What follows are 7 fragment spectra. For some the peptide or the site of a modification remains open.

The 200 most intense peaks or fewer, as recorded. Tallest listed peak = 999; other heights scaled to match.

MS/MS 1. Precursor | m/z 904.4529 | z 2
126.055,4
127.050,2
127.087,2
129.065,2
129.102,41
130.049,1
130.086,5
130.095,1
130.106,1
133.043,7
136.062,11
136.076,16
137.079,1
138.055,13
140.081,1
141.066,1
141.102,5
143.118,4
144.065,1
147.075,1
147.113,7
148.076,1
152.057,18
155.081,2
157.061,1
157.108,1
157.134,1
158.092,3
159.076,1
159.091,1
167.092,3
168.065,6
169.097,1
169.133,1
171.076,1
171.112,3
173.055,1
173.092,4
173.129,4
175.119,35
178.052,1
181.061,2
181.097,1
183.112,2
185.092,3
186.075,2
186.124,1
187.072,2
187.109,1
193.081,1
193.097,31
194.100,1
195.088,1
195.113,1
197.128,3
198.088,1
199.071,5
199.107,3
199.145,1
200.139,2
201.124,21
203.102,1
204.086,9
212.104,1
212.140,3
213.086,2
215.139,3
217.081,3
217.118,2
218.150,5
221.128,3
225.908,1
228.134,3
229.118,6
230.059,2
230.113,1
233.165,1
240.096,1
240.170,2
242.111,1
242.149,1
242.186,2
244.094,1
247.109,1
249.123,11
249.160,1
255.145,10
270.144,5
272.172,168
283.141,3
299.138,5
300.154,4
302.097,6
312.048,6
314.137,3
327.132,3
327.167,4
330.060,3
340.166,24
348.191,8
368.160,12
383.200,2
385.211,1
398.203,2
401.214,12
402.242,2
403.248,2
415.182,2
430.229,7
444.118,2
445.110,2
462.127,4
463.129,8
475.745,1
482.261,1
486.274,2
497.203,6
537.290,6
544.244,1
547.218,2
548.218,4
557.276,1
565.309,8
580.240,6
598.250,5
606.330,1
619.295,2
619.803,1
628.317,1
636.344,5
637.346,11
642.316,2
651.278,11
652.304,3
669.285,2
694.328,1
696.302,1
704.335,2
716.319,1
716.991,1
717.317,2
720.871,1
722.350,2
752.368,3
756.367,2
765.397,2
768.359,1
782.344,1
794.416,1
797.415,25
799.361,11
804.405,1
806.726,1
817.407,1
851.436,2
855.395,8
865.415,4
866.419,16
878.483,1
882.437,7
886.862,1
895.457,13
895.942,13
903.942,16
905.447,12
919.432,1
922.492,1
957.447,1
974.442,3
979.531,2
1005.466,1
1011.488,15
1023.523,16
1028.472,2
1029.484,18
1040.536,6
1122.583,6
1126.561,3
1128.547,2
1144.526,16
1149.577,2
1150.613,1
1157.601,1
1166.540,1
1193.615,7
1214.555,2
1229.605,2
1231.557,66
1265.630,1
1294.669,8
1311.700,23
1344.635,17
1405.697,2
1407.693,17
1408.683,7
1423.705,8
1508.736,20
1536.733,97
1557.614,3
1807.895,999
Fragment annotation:
  175.12 y1 +R
  272.17 y2 +P
  401.21 y3 +E
  797.42 y7
  1311.70 y12
  720.87 y13++ +E
  794.42 y14++ +F
  368.16 b2 +[Carbamidomethyl]-YF
  497.20 b3 +E
  598.25 b4 +T
  669.29 b5 +A
  768.36 b6 +V
  855.40 b7 +S
  1011.49 b8 +R
  1407.69 b12
  1536.73 b13 +E
  157.11 y1-H2O
  158.09 y1-NH3
  255.15 y2-NH3
  383.20 y3-H2O
  1023.52 y9-NH3
  1122.58 y10-NH3
  1294.67 y12-NH3
  1423.71 y13-NH3
  580.24 b4-H2O
  651.28 b5-H2O
  193.10 a1
  340.17 a2
  1508.74 a13
  895.94 p-NH3++
  1807.90 p
  300.15 GLE internal
  136.08 imm Y
  137.08 imm Y isotope
  194.10 a1 isotope
Best candidate: [Carbamidomethyl]-YFETAVSRPGLEEPR
Confidence: 0.35
Other possibilities: another sequence or form, 0.65

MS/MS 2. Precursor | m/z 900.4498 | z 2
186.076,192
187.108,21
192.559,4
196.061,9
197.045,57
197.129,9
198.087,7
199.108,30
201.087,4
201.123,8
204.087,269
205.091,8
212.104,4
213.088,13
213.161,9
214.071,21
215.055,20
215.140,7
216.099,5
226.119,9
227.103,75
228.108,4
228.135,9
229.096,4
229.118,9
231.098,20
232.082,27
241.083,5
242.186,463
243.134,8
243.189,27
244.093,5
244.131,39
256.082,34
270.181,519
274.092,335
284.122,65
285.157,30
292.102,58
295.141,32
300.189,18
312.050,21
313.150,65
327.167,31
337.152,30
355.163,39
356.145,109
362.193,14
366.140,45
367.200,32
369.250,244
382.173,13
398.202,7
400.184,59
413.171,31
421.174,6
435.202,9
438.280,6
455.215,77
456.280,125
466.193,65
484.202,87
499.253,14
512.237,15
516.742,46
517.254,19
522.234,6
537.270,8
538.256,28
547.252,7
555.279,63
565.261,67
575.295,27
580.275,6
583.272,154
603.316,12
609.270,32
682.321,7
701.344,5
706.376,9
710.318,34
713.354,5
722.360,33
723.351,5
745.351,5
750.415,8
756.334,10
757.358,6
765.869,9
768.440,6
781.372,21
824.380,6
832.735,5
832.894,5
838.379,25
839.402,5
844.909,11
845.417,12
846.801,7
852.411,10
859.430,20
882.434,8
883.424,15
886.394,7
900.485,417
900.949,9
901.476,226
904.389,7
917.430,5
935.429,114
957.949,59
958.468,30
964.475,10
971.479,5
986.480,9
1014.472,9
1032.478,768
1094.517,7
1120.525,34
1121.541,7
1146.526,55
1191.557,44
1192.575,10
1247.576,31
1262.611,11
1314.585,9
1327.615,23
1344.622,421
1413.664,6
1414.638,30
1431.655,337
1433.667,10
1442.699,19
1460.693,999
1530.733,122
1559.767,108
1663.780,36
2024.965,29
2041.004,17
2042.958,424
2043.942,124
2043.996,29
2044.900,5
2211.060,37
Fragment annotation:
  435.20 y3 +C[Carbamidomethyl]QK
  522.23 y4 +S
  609.27 y5 +S
  710.32 y6 +T
  838.38 y8 +GA
  935.43 y9 +P
  1032.48 y10 +P
  516.74 y10++
  1146.53 y11 +N
  1247.58 y12 +T
  1344.62 y13 +P
  1431.66 y14 +S
  1530.73 y15 +V
  765.87 y15++
  270.18 b2 +[Carbamidomethyl]-VL
  369.25 b3 +V
  456.28 b4 +S
  768.44 b7 +PTN
  917.43 y9-H2O
  1014.47 y10-H2O
  565.26 y11-NH3++
  1327.62 y13-NH3
  1413.66 y14-H2O
  1414.64 y14-NH3
  757.36 y15-NH3++
  438.28 b4-H2O
  750.42 b7-H2O
  242.19 a2
  187.11 VS internal
  198.09 TN-H2O internal
  199.11 PT internal
  212.10 NP internal
  213.16 LV internal
  216.10 TN internal
  226.12 PGA internal
  295.14 PTN-H2O internal
  313.15 PTN internal
  327.17 PGAT internal
  400.18 SPTN internal
  243.19 a2 isotope
Best candidate: [Carbamidomethyl]-VLVSPTNPPGATSSC[Carbamidomethyl]QK
Confidence: 0.75
Other possibilities: another sequence or form, 0.25

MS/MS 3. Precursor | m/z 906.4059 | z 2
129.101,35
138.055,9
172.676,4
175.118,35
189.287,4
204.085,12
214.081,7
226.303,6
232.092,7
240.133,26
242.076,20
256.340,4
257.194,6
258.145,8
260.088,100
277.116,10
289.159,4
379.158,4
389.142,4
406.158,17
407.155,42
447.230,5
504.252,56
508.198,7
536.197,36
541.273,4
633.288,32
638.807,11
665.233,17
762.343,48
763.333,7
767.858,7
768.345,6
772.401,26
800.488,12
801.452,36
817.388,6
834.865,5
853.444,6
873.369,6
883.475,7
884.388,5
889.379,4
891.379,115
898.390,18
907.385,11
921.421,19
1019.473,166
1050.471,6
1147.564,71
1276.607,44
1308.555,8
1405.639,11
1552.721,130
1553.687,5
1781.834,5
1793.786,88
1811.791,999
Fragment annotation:
  175.12 y1 +R
  289.16 y2 +N
  447.23 y4 +SA
  504.25 y5 +G
  633.29 y6 +E
  762.34 y7 +E
  891.38 y8 +E
  1019.47 y9 +K
  1147.56 y10 +K
  1276.61 y11 +E
  638.81 y11++
  1405.64 y12 +E
  1552.72 y13 +F
  260.09 b2 +[Carbamidomethyl]-SD
  407.16 b3 +F
  536.20 b4 +E
  665.23 b5 +E
  921.42 b7 +KK
  1050.47 b8 +E
  1308.56 b10 +EE
  873.37 y8-H2O
  767.86 y13-H2O++
  768.35 y13-NH3++
  242.08 b2-H2O
  389.14 b3-H2O
  232.09 a2
  379.16 a3
  508.20 a4
  1811.79 p
  240.13 EK-H2O internal
  257.19 KK internal
  258.15 EK internal
  277.12 FE internal
  406.16 FEE internal
Best candidate: [Carbamidomethyl]-SDFEEKKEEEGSANR
Confidence: 0.70
Other possibilities: another sequence or form, 0.30

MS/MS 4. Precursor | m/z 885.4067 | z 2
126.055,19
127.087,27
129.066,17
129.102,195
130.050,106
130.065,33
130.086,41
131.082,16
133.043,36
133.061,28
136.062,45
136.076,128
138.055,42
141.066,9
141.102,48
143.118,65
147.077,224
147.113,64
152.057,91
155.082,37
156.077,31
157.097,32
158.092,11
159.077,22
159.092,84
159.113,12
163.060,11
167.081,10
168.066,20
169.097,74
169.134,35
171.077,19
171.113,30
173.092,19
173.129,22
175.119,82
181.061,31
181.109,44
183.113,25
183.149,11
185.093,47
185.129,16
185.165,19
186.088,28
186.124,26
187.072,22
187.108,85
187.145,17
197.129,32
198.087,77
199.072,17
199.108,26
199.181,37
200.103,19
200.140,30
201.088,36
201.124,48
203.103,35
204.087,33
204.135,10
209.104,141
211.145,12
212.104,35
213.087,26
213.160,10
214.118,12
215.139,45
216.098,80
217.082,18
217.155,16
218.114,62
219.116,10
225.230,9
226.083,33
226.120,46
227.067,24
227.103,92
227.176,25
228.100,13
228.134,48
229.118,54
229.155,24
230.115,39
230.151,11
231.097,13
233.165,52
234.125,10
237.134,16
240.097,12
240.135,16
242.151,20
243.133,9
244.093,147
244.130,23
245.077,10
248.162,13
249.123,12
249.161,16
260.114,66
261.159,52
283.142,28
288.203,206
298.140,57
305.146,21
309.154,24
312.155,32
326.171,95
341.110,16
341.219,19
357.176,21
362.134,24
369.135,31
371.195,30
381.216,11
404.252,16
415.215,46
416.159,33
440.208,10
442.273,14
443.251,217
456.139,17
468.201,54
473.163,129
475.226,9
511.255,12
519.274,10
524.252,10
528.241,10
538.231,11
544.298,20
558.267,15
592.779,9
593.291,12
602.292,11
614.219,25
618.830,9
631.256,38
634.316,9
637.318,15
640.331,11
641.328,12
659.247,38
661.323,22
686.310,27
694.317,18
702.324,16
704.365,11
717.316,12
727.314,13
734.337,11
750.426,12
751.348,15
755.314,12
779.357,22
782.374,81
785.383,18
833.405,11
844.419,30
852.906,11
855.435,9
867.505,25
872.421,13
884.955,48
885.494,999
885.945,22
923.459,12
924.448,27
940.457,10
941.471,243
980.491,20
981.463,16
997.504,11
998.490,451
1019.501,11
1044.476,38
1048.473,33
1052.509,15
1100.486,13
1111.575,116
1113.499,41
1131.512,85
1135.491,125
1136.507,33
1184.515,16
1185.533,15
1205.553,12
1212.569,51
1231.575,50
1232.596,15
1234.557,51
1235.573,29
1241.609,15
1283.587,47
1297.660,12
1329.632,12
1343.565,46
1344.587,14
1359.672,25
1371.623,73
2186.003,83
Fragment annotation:
  147.11 y1 +K
  248.16 y2 +T
  404.25 y4 +GV
  519.27 y5 +N[Deamidated]
  844.42 y8 +PNN
  941.47 y9 +P
  998.49 y10 +G
  1111.58 y11 +I
  1297.66 y12 +W
  244.09 b2 +DQ
  473.16 b4 +ND
  659.25 b5 +W
  129.10 y1-H2O
  130.09 y1-NH3
  230.15 y2-H2O
  923.46 y9-H2O
  924.45 y9-NH3
  981.46 y10-NH3
  640.33 y12-H2O++
  226.08 b2-H2O
  227.07 b2-NH3
  341.11 b3-NH3
  456.14 b4-NH3
  216.10 a2
  309.15 PPN internal
  416.16 NDW internal
  159.09 imm W
Best candidate: DQNDWIGPPNNN[Deamidated]GVTK
Confidence: 0.60
Other possibilities: DQNDWIGPPNN[Deamidated]NGVTK, 0.15; DQNDWIGPPN[Deamidated]NNGVTK, 0.10

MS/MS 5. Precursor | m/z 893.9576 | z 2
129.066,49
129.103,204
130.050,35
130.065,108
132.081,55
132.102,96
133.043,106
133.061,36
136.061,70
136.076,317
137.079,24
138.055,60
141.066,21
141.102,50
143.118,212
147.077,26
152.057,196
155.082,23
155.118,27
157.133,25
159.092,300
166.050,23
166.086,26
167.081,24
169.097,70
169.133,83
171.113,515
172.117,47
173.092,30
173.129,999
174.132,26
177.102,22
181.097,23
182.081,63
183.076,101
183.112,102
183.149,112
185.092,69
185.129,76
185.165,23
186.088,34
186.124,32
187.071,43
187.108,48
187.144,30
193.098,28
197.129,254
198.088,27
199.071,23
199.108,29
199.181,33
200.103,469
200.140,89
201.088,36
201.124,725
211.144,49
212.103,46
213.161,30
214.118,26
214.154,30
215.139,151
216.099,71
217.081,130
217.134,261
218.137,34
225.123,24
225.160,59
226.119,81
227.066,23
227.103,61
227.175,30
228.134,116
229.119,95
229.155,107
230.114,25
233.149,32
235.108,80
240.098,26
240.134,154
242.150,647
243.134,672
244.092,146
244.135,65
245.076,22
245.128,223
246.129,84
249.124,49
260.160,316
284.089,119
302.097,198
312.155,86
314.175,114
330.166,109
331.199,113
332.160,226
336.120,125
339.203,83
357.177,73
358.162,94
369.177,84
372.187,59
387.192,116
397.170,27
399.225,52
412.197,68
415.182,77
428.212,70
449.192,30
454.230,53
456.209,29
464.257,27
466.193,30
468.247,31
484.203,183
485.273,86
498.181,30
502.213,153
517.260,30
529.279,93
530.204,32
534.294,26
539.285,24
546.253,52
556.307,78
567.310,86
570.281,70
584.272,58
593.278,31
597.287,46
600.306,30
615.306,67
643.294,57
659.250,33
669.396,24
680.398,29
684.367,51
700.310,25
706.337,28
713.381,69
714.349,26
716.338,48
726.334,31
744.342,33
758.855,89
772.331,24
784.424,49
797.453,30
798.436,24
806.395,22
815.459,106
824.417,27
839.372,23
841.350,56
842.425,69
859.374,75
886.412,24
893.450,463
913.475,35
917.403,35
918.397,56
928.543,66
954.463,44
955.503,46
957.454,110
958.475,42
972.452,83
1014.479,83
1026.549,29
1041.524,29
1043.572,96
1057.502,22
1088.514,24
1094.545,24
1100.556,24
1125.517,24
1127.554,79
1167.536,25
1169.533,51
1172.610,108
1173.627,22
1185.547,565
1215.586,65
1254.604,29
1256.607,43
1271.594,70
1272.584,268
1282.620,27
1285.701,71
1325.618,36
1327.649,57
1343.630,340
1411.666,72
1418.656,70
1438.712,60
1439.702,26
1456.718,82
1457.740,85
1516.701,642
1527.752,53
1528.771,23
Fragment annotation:
  132.10 y1 +L
  260.16 y2 +Q
  331.20 y3 +A
  815.46 y7
  928.54 y8 +L
  1043.57 y9 +D
  1172.61 y10 +E
  1285.70 y11 +L
  1457.74 y13 +GD
  201.12 b2 +SL
  330.17 b3 +E
  387.19 b4 +G
  502.21 b5 +D
  615.31 b6 +L
  744.34 b7 +E
  859.37 b8 +D
  972.45 b9 +L
  1100.56 b10 +K
  1215.59 b11 +D
  1343.63 b12 +Q
  1456.72 b13 +I
  1527.75 b14 +A
  242.15 y2-H2O
  243.13 y2-NH3
  314.18 y3-NH3
  797.45 y7-H2O
  798.44 y7-NH3
  1026.55 y9-NH3
  183.11 b2-H2O
  312.16 b3-H2O
  369.18 b4-H2O
  484.20 b5-H2O
  597.29 b6-H2O
  726.33 b7-H2O
  841.35 b8-H2O
  1325.62 b12-H2O
  1438.71 b13-H2O
  173.13 a2
  284.09 EGD-H2O internal
  302.10 EGD internal
  357.18 DQI internal
  358.16 DLE internal
  372.19 KDQ internal
  415.18 LEGD internal
  428.21 DQIA internal
  485.27 LKDQ internal
  174.13 a2 isotope
  244.14 y2-NH3 isotope
Best candidate: SLEGDLEDLKDQIAQL
Confidence: 0.99
Cleavages seen: 14 of 15
Protein: Lamin-B1 (Lmnb1, P14733)
Peptide ends: one end was not made by the enzyme

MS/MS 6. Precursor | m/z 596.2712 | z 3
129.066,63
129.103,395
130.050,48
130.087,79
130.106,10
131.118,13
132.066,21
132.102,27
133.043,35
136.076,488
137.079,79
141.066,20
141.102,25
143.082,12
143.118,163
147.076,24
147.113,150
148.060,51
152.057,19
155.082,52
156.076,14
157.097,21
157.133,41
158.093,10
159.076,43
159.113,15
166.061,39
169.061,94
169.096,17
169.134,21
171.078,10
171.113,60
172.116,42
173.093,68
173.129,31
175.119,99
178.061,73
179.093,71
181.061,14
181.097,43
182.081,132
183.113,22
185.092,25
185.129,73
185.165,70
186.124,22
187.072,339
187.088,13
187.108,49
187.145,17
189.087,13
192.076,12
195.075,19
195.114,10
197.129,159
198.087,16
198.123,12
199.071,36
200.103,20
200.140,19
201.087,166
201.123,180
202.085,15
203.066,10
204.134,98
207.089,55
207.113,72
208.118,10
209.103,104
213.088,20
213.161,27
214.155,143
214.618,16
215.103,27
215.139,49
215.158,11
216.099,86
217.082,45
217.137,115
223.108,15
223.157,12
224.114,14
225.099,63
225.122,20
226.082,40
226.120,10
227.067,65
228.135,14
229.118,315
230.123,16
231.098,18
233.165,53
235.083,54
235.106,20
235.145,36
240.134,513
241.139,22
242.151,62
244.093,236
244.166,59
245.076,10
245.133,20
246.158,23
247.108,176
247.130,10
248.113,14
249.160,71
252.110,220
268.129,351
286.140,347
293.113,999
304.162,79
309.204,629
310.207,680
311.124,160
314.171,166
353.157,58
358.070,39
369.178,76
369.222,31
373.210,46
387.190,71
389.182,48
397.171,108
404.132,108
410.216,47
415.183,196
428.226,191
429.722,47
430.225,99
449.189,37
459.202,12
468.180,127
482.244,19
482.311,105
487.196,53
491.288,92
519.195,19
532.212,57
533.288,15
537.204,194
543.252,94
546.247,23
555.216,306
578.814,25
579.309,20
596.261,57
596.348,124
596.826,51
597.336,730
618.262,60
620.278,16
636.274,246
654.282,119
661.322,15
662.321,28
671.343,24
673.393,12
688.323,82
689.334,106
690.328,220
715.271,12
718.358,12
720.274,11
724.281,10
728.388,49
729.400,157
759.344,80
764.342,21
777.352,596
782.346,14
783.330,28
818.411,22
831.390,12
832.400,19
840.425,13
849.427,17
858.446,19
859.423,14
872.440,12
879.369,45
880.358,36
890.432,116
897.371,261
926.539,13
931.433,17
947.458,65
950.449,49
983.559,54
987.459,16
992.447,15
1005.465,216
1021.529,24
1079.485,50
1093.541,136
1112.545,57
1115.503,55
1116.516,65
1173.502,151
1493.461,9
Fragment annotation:
  147.11 y1 +K
  204.13 y2 +G
  428.23 y4 +HS
  214.62 y4++
  543.25 y5 +D
  690.33 y6 +F
  777.35 y7 +S
  389.18 y7++
  890.43 y8 +I
  1005.47 y9 +D
  252.11 b2 +[Carbamidomethyl]-GH
  353.16 b3 +T
  468.18 b4 +D
  555.22 b5 +S
  654.28 b6 +V
  782.35 b7 +Q
  897.37 b8 +D
  449.19 b8++
  129.10 y1-H2O
  130.09 y1-NH3
  186.12 y2-H2O
  187.11 y2-NH3
  410.22 y4-H2O
  759.34 y7-H2O
  987.46 y9-H2O
  1115.50 y10-H2O
  537.20 b5-H2O
  636.27 b6-H2O
  992.45 b9-H2O
  1079.49 b10-H2O
  783.33 b14-H2O++
  224.11 a2
  487.20 SFDH internal
  130.11 y1-H2O isotope
Best candidate: [Carbamidomethyl]-GHTDSVQDISFDHSGK
Confidence: 0.55
Other possibilities: GH[Carbamidomethyl]TDSVQDISFDHSGK, 0.15; another sequence or form, 0.30

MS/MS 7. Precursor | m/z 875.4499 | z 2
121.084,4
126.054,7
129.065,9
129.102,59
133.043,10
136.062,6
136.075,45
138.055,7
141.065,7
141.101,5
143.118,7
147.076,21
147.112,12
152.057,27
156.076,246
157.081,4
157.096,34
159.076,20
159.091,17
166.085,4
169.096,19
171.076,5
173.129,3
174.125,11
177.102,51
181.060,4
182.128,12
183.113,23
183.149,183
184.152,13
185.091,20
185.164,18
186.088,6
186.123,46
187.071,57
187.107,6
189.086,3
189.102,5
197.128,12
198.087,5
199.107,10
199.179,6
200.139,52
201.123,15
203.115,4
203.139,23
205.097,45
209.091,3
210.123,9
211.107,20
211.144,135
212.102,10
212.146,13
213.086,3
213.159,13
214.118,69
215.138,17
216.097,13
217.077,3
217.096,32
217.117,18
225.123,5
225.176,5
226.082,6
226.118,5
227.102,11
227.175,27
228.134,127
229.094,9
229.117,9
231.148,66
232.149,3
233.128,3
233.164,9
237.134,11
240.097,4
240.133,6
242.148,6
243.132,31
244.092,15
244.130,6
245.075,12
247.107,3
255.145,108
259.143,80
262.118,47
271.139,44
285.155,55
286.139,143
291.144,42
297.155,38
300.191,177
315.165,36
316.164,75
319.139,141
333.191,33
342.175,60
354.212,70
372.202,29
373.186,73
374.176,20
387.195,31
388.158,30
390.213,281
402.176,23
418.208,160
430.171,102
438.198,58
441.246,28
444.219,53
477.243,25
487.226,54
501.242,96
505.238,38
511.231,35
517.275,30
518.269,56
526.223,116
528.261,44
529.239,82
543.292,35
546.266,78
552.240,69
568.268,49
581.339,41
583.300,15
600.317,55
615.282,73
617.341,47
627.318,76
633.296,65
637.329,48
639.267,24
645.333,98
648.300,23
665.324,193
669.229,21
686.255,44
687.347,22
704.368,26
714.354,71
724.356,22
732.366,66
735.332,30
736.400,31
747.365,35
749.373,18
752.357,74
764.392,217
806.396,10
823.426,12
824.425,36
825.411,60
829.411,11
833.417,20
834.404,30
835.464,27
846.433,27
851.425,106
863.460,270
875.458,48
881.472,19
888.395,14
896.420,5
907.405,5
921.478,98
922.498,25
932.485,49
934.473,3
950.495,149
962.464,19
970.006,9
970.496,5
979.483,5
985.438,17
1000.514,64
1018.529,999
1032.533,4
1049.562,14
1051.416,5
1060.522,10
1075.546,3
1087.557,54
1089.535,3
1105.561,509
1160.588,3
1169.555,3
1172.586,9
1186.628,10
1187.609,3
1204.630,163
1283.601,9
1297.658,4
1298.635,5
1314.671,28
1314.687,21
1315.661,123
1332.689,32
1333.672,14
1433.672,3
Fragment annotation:
  156.08 y1 +H
  255.15 y2 +V
  354.21 y3 +V
  581.34 y5 +NI
  824.43 y7 +NE
  921.48 y8 +P
  1018.53 y9 +P
  1105.56 y10 +S
  1204.63 y11 +V
  1332.69 y12 +Q
  205.10 b2 +GF
  262.12 b3 +G
  319.14 b4 +G
  418.21 b5 +V
  546.27 b6 +Q
  645.33 b7 +V
  732.37 b8 +S
  829.41 b9 +P
  1169.56 b12 +PNE
  1283.60 b13 +N
  237.13 y2-H2O
  1000.51 y9-H2O
  1087.56 y10-H2O
  1186.63 y11-H2O
  1187.61 y11-NH3
  1314.67 y12-H2O
  1315.66 y12-NH3
  764.39 y15-H2O++
  529.24 b6-NH3
  627.32 b7-H2O
  714.35 b8-H2O
  177.10 a2
  291.14 a4
  390.21 a5
  518.27 a6
  617.34 a7
  704.37 a8
  129.10 GV-CO internal
  157.10 GV internal
  169.10 VS-H2O internal
  185.09 SP internal
  185.16 IV-CO internal
  187.11 VS internal
  200.14 VQ-CO internal
  212.10 PN internal
  213.16 IV internal
  214.12 GGV internal
  216.10 NE-CO internal
  226.08 NE-H2O internal
  228.13 VQ internal
  244.09 NE internal
  285.16 GVQ internal
  297.16 QVS-H2O internal
  315.17 QVS internal
  342.18 GGVQ internal
  438.20 PPNE internal
  552.24 PPNEN internal
  568.27 PNENI internal
  665.32 PPNENI internal
  157.08 y1 isotope
Best candidate: GFGGVQVSPPNENIVVH
Confidence: 0.99
Cleavages seen: 14 of 16
Protein: alpha-amylase (Q61297)
Peptide ends: one end was not made by the enzyme

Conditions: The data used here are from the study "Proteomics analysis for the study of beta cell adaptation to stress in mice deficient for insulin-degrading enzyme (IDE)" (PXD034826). The biological source of the sample is Mus musculus. Cleaved with trypsin. Mass spectrometer used: timsTOF. Multiply charged fragments may be listed at their singly charged m/z, since the data were charge-deconvoluted.